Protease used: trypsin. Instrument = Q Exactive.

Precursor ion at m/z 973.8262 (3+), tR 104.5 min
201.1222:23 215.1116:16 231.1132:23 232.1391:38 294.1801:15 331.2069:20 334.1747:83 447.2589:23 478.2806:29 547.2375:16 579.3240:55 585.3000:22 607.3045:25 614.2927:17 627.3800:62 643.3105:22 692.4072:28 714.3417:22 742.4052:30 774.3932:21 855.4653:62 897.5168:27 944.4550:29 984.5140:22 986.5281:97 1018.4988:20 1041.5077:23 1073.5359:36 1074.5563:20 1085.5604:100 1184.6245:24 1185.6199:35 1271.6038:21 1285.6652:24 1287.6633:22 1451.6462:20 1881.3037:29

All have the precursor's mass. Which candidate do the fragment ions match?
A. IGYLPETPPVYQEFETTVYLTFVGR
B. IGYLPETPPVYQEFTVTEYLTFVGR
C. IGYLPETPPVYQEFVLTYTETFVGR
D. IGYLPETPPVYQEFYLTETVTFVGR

Best fit: B
In terms of matched b and y ions, the counts are 11 for A, 14 for B, 9 for C and 9 for D.

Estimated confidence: confident
Explained peaks: 201.1222: int(TV) | 215.1116: y2-NH3+ | 232.1391: y2+ | 294.1801: int(PPV) | 331.2069: y3+ | 334.1747: b3+ | 447.2589: b4+ | 478.2806: y4+ | 579.3240: y5+ | 585.3000: int(PPVYQ) | 692.4072: y6+ | 714.3417: int(PPVYQE) | 774.3932: b7+ | 855.4653: y7+ | 984.5140: y8+ | 1073.5359: y18++ | 1085.5604: y9+ | 1184.6245: y10+ | 1285.6652: y11+